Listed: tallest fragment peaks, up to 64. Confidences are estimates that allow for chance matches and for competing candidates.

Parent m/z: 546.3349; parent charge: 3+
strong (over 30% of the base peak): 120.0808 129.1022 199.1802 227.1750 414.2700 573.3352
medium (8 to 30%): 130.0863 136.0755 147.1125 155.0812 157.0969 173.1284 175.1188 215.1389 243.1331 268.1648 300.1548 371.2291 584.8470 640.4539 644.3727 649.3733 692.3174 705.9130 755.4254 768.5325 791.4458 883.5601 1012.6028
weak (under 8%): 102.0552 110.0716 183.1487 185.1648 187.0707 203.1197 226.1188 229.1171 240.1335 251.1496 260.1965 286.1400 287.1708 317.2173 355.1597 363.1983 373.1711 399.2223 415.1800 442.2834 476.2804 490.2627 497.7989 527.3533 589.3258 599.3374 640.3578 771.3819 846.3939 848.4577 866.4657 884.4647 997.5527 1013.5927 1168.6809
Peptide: LLLEGVEN(deam)KLIPGLK
How sure: 0.99
Mods: deamidation on N8
Molecular formula: C76H133N17O22
Mass error: +1.1 ppm
Organism: Homo sapiens
Residues whose order the peaks leave open: G5-V6
Assignments: 102.0552 = immonium E, 129.1022 = y1-H2O, 130.0863 = y1-NH3, 147.1125 = y1, 155.0812 = internal-PG, 157.0969 = internal-GV, 187.0707 = internal-EG, 199.1802 = a2, 215.1389 = internal-LE-CO, 227.1750 = b2, 229.1171 = internal-VE, 243.1331 = internal-LE, 260.1965 = y2, 268.1648 = internal-IPG, 286.1400 = internal-EGV, 300.1548 = internal-LEG, 317.2173 = y3, 355.1597 = internal-EN(deam)K-H2O, 373.1711 = internal-EN(deam)K, 399.2223 = internal-LEGV, 414.2700 = y4, 415.1800 = internal-EGVE, 442.2834 = y8++, 497.7989 = y9-H2O++, 527.3533 = y5, 584.8470 = y11++, 649.3733 = y12++, 705.9130 = y13++, 768.5325 = y7, 883.5601 = y8, 997.5527 = b9, 1012.6028 = y9, 1168.6809 = y11

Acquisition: The sample analysed here came from Homo sapiens. Sample conditions: material: ejaculated spermatozoa. Enzymatic digestion was performed using trypsin. Precursor fragmentation: HCD.